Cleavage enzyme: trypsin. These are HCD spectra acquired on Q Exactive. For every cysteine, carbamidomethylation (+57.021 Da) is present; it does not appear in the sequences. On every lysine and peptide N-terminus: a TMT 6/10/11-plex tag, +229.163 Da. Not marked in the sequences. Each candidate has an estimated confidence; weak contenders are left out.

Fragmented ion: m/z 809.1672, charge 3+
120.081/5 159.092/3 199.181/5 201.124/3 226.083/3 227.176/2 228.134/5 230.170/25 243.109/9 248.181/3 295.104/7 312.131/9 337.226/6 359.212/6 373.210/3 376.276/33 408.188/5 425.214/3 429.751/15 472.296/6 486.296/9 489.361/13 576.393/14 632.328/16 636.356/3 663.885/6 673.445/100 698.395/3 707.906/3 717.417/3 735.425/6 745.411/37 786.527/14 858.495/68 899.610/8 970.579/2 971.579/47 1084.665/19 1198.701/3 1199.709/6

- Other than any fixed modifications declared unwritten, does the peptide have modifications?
  Nope.

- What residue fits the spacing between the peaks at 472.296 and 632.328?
  With a residue mass of 160.031, cysteine (C) with carbamidomethylation matches the gap of 160.032.

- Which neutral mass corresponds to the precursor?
  From (m/z − 1.00728) × 3 we get 2424.480 Da.

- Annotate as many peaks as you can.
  {"y1 +K": 376.276, "y2 +L": 489.361, "y3 +S": 576.393, "y4 +P": 673.445, "y4++": 337.226, "y5 +L": 786.527, "y6 +L": 899.610, "b1 +E": 359.212, "b2 +L": 472.296, "b3 +C": 632.328, "b4 +L": 745.411, "b5 +L": 858.495, "b6 +L": 971.579, "b7 +L": 1084.665, "b8 +N": 1198.701, "a4": 717.417, "internal LL-CO": 199.181, "internal SL": 201.124, "internal LL": 227.176, "internal LN": 228.134, "internal NQ": 243.109, "tag ion": 230.170}

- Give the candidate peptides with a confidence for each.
  ELCLLLLNQSLLLPSLK (confident)

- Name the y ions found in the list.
  y1, y2, y3, y4, y5 and y6.

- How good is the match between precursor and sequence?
  The m/z calculates to 809.1671, so the error is +0.1 ppm.

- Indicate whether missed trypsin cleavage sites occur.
  Zero missed sites.

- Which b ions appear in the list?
  b1, b2, b3, b4, b5, b6, b7 and b8.